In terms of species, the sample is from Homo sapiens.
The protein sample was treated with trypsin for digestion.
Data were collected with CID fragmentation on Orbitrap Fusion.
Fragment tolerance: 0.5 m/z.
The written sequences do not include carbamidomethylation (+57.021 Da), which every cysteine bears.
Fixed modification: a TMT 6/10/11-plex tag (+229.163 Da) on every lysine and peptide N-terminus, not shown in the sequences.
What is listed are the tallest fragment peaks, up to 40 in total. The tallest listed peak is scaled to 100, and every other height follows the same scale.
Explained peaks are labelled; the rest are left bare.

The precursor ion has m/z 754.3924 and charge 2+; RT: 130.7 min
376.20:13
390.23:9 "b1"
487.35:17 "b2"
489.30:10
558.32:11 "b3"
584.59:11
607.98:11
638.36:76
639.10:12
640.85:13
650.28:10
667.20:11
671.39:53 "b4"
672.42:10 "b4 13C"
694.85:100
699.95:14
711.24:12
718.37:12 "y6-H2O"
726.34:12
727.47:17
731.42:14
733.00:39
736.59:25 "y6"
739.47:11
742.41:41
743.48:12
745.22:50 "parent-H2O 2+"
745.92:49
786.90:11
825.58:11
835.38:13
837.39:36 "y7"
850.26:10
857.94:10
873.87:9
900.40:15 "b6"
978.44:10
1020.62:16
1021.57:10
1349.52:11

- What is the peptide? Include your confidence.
  CPAITQNNFLT
How sure: secure

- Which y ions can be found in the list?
  y6 and y7.